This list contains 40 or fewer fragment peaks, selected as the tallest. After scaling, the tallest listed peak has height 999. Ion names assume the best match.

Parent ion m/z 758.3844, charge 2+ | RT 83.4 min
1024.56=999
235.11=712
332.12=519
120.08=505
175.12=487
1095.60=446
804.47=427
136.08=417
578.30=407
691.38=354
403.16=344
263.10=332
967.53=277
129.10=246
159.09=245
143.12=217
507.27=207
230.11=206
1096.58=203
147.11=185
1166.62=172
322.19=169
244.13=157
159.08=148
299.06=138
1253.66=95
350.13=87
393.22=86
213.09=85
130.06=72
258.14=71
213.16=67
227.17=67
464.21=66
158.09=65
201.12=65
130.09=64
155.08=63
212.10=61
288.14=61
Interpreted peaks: y1 (175.12), y2 (322.19), y3 (393.22), y4 (507.27), y5 (578.30), y6 (691.38), y7 (804.47), y8 (967.53), y9 (1024.56), y10 (1095.60), y11 (1166.62), y12 (1253.66), b2 (263.10), b3 (350.13), y1-NH3 (158.09), b3-H2O (332.12), b4-H2O (403.16), a2 (235.11), internal SA (159.08), internal SAA-H2O (212.10), internal LL (227.17), internal SAA (230.11), F immonium (120.08), Y immonium (136.08)
Shortlist:
1. DFSAAGYLLANAFR | 99%
Modifications: none | Elemental formula: C70H102N18O20 | Bonds covered: 12 of 13 | Organism: Phaeodactylum tricornutum | Residues the ladder does not order: D1-F2

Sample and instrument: Sample origin: Phaeodactylum tricornutum. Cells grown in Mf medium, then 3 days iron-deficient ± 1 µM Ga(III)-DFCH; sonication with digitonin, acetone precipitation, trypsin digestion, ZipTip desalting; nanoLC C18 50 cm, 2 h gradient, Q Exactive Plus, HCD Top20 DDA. enzyme=trypsin. Spectra were acquired on Q Exactive Plus.